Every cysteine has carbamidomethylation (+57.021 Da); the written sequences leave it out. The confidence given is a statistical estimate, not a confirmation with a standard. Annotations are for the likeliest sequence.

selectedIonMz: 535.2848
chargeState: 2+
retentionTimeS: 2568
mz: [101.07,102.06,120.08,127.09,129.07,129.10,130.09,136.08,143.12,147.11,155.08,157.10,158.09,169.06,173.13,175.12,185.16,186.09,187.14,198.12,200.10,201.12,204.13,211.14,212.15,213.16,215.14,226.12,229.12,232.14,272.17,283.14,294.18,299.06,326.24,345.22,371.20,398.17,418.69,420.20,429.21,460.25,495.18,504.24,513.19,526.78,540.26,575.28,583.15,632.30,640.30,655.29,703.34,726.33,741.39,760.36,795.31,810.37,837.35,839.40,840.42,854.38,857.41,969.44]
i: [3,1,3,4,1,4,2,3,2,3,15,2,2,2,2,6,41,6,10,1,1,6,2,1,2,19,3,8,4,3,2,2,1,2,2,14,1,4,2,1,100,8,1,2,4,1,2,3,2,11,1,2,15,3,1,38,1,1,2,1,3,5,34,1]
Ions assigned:
internal GA-CO 101.07
internal PG-CO 127.09
internal GA 129.07
internal PG 155.08
y1-NH3 158.09
y1 175.12
a2 185.16
internal GAG 186.09
internal DI-CO 201.12
internal IP 211.14
b2 213.16
internal PGA 226.12
internal DI 229.12
y2 232.14
internal PGAG 283.14
y3 345.22
internal PGAGD 398.17
y9-H2O^2 420.20
y9^2 429.21
y4 460.25
y5 575.28
y6 632.30
y7 703.34
y8 760.36
y9-H2O 839.40
y9 857.41
Call: VIPGAGDDIGR - confident
Mods: none | Chemical formula: C45H76N14O16 | Precursor mass error: -1.2 ppm | Explained intensity: 80% | Measured neutral mass: 1068.555 Da

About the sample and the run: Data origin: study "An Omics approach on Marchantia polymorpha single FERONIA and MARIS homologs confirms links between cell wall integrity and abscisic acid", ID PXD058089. This sample is of Marchantia polymorpha origin. Experimental condition: run type: fraction series; material: thallus with rhizoids; pooled conditions: Tak-1, Tak-2, Mpfer-1, Mpmri-1; extract: strong cation exchange fractionation; fraction: SCX fraction 5. Peptides were produced with trypsin as the protease. Mass spectrometer Q Exactive Plus, fragmentation HCD.